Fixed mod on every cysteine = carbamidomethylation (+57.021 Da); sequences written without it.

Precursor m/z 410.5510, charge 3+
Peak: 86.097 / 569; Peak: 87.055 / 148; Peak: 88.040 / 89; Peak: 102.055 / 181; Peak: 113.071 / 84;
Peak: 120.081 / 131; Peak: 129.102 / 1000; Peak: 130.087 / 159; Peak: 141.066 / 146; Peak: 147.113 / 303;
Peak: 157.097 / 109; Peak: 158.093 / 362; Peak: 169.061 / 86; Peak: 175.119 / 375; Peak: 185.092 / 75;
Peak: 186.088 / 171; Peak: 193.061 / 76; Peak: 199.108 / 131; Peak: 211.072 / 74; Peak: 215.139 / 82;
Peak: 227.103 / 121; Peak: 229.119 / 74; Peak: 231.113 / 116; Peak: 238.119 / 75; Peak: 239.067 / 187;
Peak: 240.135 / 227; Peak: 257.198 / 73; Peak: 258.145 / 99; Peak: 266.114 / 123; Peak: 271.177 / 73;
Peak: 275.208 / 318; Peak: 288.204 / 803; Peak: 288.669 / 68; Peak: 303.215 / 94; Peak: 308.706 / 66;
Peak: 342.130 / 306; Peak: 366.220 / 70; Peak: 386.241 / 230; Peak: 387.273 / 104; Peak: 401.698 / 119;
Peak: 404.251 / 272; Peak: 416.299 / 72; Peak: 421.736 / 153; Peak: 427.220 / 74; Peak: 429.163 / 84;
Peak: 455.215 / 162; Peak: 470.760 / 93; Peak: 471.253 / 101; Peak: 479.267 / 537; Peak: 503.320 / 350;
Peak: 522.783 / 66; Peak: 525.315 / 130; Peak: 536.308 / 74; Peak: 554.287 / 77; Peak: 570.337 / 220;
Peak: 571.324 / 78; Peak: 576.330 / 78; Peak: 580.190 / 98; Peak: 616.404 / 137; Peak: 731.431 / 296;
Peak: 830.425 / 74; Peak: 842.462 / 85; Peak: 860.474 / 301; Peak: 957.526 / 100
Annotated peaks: 175.119 = y1 +R | 288.204 = y2 +I | 416.299 = y3 +K | 503.320 = y4 +S | 616.404 = y5 +L | 308.706 = y5^2 | 731.431 = y6 +D | 366.220 = y6^2 | 158.093 = y1-NH3 | 271.177 = y2-NH3 | 86.097 = L/I immonium | 87.055 = N immonium | 88.040 = D immonium
Potential peptides:
  [Acetyl]-NN[Deamidated]NLDLSKIR 35%
  [Acetyl]-NNN[Deamidated]LDLSKIR 30%
  [Acetyl]-N[Deamidated]NNLDLSKIR 25%
Measured neutral mass: 1228.631 Da

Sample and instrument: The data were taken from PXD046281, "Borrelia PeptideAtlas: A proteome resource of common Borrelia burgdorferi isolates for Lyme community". The sample was obtained from Borreliella burgdorferi. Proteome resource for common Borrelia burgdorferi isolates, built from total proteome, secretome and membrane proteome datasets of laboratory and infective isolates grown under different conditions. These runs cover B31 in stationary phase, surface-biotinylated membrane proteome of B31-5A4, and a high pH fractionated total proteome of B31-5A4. Conditions of this sample: run type: fraction series; strain: B31-5A4; extract: total proteome, high pH reversed-phase fractionation; fraction: fraction 7.